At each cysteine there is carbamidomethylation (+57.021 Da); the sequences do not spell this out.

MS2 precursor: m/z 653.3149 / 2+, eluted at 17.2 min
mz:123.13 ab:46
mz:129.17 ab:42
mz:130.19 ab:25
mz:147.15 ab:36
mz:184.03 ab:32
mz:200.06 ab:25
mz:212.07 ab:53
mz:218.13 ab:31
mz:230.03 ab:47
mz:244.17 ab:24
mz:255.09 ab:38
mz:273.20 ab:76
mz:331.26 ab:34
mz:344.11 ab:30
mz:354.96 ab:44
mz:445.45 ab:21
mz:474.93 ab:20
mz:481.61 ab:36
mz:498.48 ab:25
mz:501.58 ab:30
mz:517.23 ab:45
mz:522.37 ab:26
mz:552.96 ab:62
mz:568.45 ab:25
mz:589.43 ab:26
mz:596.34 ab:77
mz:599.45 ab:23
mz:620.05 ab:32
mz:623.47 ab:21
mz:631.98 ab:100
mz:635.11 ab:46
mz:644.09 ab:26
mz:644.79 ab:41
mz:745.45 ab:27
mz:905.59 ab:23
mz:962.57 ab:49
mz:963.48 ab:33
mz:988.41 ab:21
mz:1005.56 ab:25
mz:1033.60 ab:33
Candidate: [+43.0058]-ASAAGCGNKDLAK (probable)
Modifications: carbamylation on the N-terminus; Monoisotopic mass: 1304.6143 Da; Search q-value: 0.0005; Neutral mass: 1304.615 Da
Fragment annotation: 596.34 = y12^2+, 273.20 = b3, 552.96 = y11^2+, 962.57 = y9, 517.23 = y10^2+, 129.17 = y1-H2O, 644.79 = prec-H2O^2+, 255.09 = b3-H2O, 147.15 = y1, 331.26 = y3, 1033.60 = y10, 963.48 = y9 iso1, 184.03 = b2-H2O, 218.13 = y2, 344.11 = b4, 745.45 = y7, 905.59 = y8

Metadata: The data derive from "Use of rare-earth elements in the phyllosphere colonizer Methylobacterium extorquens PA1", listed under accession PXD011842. Organism(s): Methylorubrum extorquens PA1. Conditions of this sample: strain: PA1; material: bacterial cells. Enzyme: trypsin. The instrument in this experiment was Orbitrap Fusion; ions were fragmented by HCD. MS2 resolution: low (0.5 m/z tolerance).